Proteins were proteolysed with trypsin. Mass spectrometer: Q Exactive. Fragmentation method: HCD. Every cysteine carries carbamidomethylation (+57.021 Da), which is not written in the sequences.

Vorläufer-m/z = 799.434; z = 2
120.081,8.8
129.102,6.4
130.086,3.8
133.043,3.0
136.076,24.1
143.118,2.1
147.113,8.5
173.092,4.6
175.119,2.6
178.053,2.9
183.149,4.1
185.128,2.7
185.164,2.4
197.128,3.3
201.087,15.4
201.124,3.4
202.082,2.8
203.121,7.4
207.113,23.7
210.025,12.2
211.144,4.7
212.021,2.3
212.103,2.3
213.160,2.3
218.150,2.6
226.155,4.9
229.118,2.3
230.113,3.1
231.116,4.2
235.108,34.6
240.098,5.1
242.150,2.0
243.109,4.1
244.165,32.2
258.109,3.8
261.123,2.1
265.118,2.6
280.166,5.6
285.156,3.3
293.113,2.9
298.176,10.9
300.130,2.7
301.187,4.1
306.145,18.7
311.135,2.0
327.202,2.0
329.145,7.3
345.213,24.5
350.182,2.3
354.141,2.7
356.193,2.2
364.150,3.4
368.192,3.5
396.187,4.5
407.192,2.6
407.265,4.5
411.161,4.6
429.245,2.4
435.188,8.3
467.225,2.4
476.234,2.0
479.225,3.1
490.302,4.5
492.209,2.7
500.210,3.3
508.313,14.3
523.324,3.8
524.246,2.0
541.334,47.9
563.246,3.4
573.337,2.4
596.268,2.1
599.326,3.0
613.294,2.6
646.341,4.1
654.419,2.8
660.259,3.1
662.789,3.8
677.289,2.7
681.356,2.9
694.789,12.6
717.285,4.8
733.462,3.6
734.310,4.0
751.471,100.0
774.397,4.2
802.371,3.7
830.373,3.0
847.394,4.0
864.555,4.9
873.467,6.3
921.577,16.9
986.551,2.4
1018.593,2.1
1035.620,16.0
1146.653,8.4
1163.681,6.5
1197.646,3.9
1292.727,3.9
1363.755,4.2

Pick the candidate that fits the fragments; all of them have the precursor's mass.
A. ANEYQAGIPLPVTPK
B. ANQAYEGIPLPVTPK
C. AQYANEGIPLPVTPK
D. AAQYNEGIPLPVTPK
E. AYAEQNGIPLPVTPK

Select E (AYAEQNGIPLPVTPK). The b and y ions that match come to 11 for A, 11 for B, 11 for C, 11 for D and 19 for E.

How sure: 99%
Annotation:
ion	m/z
y1	147.113
y2	244.165
y3	345.213
y5	541.334
y6	654.419
y7	751.471
y8	864.555
y9	921.577
y10	1035.620
y11	1163.681
y12	1292.727
y13	1363.755
b2	235.108
b3	306.145
b4	435.188
b5	563.246
b6	677.289
b7	734.310
b8	847.394
y1-H2O	129.102
y1-NH3	130.086
y2-H2O	226.155
y3-H2O	327.202
y5-H2O	523.324
y7-H2O	733.462
y10-NH3	1018.593
y11-NH3	1146.653
y11-H2O^2	573.337
b6-NH3	660.259
b7-NH3	717.285
b8-NH3	830.373
a2	207.113
a4	407.192
internal AE-CO	173.092
internal IP-CO	183.149
internal PV	197.128
internal AE	201.087
internal VT	201.124
internal IP	211.144
internal EQ-CO	230.113
internal EQ-H2O	240.098
internal QN	243.109
internal EQ	258.109
internal PVT-H2O	280.166
internal NGI	285.156
internal PVT	298.176
internal QNG	300.130
internal AEQ-H2O	311.135
internal AEQ	329.145
internal YAE	364.150
internal PLPV	407.265
internal YAEQ	492.209
internal PLPVT	508.313
Imm-Y	136.076